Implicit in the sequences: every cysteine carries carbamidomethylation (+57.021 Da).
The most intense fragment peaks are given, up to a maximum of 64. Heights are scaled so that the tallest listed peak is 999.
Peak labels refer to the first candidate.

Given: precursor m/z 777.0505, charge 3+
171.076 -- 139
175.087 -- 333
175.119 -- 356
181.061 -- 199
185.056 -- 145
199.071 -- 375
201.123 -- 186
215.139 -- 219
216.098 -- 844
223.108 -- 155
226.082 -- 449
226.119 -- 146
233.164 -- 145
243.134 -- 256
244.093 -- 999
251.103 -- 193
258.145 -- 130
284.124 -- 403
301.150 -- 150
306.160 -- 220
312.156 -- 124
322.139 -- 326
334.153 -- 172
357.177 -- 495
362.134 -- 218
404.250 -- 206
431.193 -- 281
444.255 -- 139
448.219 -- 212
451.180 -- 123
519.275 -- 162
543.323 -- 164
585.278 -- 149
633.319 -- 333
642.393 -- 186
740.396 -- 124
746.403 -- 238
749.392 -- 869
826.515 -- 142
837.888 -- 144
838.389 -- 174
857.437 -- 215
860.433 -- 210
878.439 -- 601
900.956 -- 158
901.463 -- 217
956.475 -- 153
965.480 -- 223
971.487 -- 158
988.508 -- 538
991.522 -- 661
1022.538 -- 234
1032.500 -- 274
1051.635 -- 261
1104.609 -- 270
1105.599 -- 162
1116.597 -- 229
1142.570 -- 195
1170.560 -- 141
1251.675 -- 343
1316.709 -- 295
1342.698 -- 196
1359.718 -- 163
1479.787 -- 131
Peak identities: none
Putative peptide: no peptide assigned
Precursor neutral mass: 2328.130 Da

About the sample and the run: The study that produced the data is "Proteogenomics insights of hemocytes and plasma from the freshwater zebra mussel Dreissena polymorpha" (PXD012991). The sample was sourced from Dreissena polymorpha. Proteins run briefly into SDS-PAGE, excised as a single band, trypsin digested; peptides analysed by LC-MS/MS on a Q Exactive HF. The proteins underwent trypsin digestion.